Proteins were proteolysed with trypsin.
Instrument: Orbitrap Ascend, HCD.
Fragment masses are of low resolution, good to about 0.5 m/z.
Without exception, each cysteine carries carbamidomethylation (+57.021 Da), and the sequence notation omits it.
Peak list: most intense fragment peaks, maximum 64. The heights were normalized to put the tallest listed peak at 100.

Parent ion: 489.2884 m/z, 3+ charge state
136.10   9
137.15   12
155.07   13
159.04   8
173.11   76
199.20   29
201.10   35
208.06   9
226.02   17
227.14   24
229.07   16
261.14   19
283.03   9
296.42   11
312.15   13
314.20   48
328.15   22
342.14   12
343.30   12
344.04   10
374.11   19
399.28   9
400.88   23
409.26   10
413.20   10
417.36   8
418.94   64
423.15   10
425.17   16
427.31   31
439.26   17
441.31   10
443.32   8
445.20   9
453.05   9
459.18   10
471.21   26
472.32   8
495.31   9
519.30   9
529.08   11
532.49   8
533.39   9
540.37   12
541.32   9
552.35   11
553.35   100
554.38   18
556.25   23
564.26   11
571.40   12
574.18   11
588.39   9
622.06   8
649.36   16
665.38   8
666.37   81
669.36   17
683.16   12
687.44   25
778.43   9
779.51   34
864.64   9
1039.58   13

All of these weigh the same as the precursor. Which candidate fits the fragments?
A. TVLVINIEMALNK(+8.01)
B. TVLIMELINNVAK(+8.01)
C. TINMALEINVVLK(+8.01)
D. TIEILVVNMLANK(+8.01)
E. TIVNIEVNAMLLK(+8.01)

Final answer: B, TVLIMELINNVAK(+8.01).

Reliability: 0.99
Peak identities: 137.15 y1-H2O; 155.07 y1; 173.11 a2; 201.10 b2; 226.02 y2; 314.20 b3; 399.28 a4; 400.88 b7(2+); 409.26 b4-H2O; 427.31 b4; 439.26 y4; 540.37 b5-H2O; 553.35 y5; 554.38 y5 M+1; 571.40 b10(2+); 649.36 y6-NH3; 666.37 y6; 669.36 b6-H2O; 683.16 y12(2+); 687.44 b6; 779.51 y7; 1039.58 y9